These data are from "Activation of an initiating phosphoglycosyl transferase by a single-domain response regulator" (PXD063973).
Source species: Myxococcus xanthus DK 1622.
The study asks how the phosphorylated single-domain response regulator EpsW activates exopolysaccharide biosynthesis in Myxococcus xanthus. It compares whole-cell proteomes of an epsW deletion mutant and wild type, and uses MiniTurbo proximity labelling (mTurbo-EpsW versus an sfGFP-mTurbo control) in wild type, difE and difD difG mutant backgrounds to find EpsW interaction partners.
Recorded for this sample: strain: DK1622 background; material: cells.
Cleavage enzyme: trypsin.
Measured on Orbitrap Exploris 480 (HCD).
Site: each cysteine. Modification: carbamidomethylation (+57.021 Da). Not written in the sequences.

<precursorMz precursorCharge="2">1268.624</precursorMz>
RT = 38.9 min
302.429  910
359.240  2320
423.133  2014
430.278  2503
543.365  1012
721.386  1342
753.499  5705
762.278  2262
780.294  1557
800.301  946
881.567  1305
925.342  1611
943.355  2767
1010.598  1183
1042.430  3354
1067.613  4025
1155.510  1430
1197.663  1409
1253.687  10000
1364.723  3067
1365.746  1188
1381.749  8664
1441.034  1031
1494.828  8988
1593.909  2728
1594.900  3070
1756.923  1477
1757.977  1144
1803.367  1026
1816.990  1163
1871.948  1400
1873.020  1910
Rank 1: ELDCFDYVIQGEGEQPLLALAR - high, 99%
Mods: only the fixed ones
Elemental formula: C112H174N28O37S
Calculated monoisotopic mass: 2535.2315 Da
Share of listed intensity explained: 82%
Bond coverage: 12 of 21
Protein's organism: Myxococcus xanthus
Residues the ladder does not order: E1-D6, G11-E12, P16-L17, L20-R22
Fragment assignments:
359.240  y3
430.278  y4
543.365  y5
753.499  y7
881.567  y8
1010.598  y9
1067.613  y10
1253.687  y12
1381.749  y13
1494.828  y14
1593.909  y15
780.294  b6
943.355  b7
1042.430  b8
1155.510  b9
1364.723  y13-NH3
762.278  b6-H2O
925.342  b7-H2O
423.133  internal DCF
1594.900  y15 isotope